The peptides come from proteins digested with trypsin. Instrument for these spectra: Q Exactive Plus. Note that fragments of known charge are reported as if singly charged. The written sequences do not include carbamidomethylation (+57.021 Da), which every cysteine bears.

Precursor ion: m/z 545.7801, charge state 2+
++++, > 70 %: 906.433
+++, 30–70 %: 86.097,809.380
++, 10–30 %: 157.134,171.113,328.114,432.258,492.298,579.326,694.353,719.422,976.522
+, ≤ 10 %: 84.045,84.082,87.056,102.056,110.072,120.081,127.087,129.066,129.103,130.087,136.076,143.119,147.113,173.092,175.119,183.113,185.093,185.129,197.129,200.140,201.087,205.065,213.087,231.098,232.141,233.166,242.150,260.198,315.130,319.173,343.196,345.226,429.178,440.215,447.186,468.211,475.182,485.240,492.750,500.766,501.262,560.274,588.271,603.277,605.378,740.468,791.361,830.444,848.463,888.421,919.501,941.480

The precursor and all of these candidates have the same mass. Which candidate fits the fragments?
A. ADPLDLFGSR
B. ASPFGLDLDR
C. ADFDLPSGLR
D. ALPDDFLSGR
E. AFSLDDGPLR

D fits best.

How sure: 99%
Peak annotations:
- 906.43: y8
- 86.10: immonium L/I
- 809.38: y7
- 157.13: a2
- 694.35: y6
- 579.33: y5
- 328.11: internal-PDD
- 432.26: y4
- 213.09: internal-PD
- 319.17: y3
- 185.09: internal-PD-CO
- 185.13: b2
- 232.14: y2
- 120.08: immonium F
- 175.12: y1
- 888.42: y8-H2O
- 475.18: internal-PDDF
- 501.26: y9-H2O²⁺
- 588.27: internal-PDDFL